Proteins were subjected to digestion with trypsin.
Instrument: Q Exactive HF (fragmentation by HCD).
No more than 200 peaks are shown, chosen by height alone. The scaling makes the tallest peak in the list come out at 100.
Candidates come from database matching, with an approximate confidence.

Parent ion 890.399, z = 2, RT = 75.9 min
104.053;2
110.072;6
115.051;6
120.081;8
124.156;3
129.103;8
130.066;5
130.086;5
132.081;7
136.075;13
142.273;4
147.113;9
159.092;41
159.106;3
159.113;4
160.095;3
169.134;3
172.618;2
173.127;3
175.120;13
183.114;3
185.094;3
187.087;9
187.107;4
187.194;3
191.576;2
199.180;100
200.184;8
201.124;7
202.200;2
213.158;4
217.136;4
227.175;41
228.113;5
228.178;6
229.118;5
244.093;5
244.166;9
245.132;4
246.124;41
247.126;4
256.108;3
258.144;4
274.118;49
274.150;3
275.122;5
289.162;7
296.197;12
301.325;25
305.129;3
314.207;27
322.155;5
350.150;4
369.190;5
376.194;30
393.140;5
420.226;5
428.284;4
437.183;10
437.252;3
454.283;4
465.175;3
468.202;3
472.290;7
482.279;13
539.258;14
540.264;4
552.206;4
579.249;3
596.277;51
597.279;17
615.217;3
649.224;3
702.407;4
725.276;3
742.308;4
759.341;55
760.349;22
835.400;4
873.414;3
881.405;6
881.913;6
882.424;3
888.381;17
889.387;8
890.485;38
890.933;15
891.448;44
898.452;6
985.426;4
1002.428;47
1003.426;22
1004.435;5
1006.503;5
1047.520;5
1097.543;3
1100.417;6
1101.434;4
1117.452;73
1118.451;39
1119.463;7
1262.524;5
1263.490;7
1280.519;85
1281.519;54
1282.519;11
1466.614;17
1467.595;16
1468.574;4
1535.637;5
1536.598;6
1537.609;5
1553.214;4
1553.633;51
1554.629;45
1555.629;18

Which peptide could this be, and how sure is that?
LISWYDNEYGYSNR - high

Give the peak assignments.
mz,ion
175.120,y1+
289.162,y2+
376.194,y3+
539.258,y4+
596.277,y5+
759.341,y6+
888.381,y7+
1002.428,y8+
1117.452,y9+
1280.519,y10+
1553.633,y12+
227.175,b2+
314.207,b3+
579.249,y5-NH3+
742.308,y6-NH3+
1100.417,y9-NH3+
1263.490,y10-NH3+
1536.598,y12-NH3+
296.197,b3-H2O+
482.279,b4-H2O+
199.180,a2+
881.405,parent-H2O++
173.127,internal-IS-CO
183.114,internal-IS-H2O
201.124,internal-IS
244.093,internal-NE
246.124,internal-SW-CO
256.108,internal-SW-H2O
274.118,internal-SW
322.155,internal-WY-CO
350.150,internal-WY
393.140,internal-YDN
437.183,internal-SWY
465.175,internal-WYD
552.206,internal-SWYD
136.075,Y immonium
159.092,W immonium
160.095,W immonium isotope
200.184,a2+ isotope
228.178,b2+ isotope
247.126,internal-SW-CO isotope
275.122,internal-SW isotope
540.264,y4+ isotope
597.279,y5+ isotope
760.349,y6+ isotope
881.913,parent-H2O++ isotope
889.387,y7+ isotope
1003.426,y8+ isotope
1004.435,y8+ 2nd isotope
1118.451,y9+ isotope
1119.463,y9+ 2nd isotope
1281.519,y10+ isotope
1282.519,y10+ 2nd isotope
1537.609,y12-NH3+ isotope
1554.629,y12+ isotope
1555.629,y12+ 2nd isotope

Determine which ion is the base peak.
Identity of m/z 199.180: a2+ - the first 2 residues (LI), charge 1+, minus CO.

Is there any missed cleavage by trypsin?
No missed sites.